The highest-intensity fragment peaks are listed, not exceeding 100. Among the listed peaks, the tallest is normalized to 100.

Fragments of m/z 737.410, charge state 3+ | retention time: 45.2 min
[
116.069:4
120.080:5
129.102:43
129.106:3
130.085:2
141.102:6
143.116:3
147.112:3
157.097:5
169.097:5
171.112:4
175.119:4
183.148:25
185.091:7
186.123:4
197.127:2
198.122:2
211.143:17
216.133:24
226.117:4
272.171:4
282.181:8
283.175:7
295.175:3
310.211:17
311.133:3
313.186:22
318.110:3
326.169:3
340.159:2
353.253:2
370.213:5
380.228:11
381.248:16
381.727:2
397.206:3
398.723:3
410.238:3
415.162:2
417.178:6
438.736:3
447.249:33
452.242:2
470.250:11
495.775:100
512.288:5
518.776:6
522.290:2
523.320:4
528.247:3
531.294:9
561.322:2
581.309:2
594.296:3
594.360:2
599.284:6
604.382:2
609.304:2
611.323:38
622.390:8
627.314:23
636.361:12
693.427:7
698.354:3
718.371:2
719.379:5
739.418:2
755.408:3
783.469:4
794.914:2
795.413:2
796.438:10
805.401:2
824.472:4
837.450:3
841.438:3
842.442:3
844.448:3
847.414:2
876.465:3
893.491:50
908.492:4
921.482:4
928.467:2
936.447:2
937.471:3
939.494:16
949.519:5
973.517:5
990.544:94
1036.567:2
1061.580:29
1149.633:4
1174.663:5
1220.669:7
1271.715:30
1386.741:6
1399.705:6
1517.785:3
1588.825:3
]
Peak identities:
175.12 → y1
272.17 → y2
611.32 → y5
739.42 → y6
370.21 → y6^2
796.44 → y7
398.72 → y7^2
893.49 → y8
447.25 → y8^2
990.54 → y9
495.78 → y9^2
1061.58 → y10
531.29 → y10^2
1174.66 → y11
1271.72 → y12
636.36 → y12^2
1386.74 → y13
1517.79 → y14
1588.83 → y15
794.91 → y15^2
844.45 → y16^2
949.52 → y18^2
185.09 → b2
313.19 → b3
157.10 → b3^2
410.24 → b4
523.32 → b5
622.39 → b6
693.43 → b7
824.47 → b8
939.49 → b9
470.25 → b9^2
518.78 → b10^2
1149.63 → b11
1220.67 → b12
594.30 → y5-NH3
876.47 → y8-NH3
438.74 → y8-NH3^2
973.52 → y9-NH3
295.18 → b3-H2O
604.38 → b6-H2O
921.48 → b9-H2O
141.10 → int AP-CO
143.12 → int VA-CO
169.10 → int AP
171.11 → int VA
183.15 → int PI-CO
186.12 → int GK
198.12 → int PQ-CO
211.14 → int PI
216.13 → int SK
226.12 → int PQ
282.18 → int PIA
283.18 → int PGK
310.21 → int PIV
318.11 → int AMD
326.17 → int DPI
340.16 → int PQN
380.23 → int PPGK
381.25 → int PIVA
397.21 → int DPIA
415.16 → int AMDP
417.18 → int VAMD
512.29 → int PIVAM
627.31 → int PIVAMD
795.41 → y15^2+i
Leading candidate: PSKPIVAMDPIAPPGKPQNPR (prob. 0.99)
Monoisotopic mass: 2209.2041 Da
Taxon: Homo sapiens
Neutral mass: 2209.208 Da

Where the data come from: Derived from Homo sapiens. Sample details: clinical group: histologically normal; time: adult; material: heart; extract: SDS-PAGE gel protein fractionation; method: gel fractionation, LTQ Orbitrap Elite; fraction: 04. Protease used: trypsin. Fragmentation: HCD.